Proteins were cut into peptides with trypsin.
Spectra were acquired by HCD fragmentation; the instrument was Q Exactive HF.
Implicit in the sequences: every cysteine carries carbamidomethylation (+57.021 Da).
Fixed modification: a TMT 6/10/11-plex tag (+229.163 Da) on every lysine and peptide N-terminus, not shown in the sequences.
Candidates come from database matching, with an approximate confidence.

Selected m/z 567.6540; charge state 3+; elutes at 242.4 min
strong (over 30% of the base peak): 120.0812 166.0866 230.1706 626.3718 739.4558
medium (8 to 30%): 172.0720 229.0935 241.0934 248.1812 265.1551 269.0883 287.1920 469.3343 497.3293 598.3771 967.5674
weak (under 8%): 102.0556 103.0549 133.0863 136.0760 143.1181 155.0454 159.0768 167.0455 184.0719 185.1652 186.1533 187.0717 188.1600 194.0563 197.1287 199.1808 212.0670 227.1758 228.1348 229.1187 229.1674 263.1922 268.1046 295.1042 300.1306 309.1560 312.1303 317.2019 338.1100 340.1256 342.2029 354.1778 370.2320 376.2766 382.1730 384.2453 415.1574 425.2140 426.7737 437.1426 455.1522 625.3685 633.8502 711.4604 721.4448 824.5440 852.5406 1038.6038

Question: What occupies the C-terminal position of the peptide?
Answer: Phenylalanine [F].

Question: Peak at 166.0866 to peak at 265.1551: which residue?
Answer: The peaks are 99.0685 apart, matching valine (V) with residue mass 99.0684.

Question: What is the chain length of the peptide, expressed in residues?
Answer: It has 15 residues.

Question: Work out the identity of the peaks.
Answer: 166.0866 = y1 | 265.1551 = y2 | 287.1920 = b1 | 384.2453 = b2 | 497.3293 = b3 | 626.3718 = b4 | 739.4558 = b5 | 852.5406 = b6 | 967.5674 = b7 | 1038.6038 = b8 | 721.4448 = b5-H2O | 469.3343 = a3 | 598.3771 = a4 | 711.4604 = a5 | 824.5440 = a6 | 159.0768 = internal DA-CO | 172.0720 = internal GN | 187.0717 = internal DA | 199.1808 = internal LL-CO | 227.1758 = internal LL | 228.1348 = internal GGI | 229.0935 = internal GNG | 229.1187 = internal LD | 300.1306 = internal AGNG | 342.2029 = internal LLD | 102.0556 = imm(E) | 120.0812 = imm(F) | 230.1706 = cleaved tag

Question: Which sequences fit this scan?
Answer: GPLELLDAGNGGIVF
P(correct): 0.99
Other possibilities: none close

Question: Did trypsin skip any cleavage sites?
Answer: Missed cleavages: none.

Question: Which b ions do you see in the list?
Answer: b1, b2, b3, b4, b5, b6, b7 and b8.

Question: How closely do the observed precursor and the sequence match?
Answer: The mass error is +3.2 ppm, as the calculated m/z is 567.6522.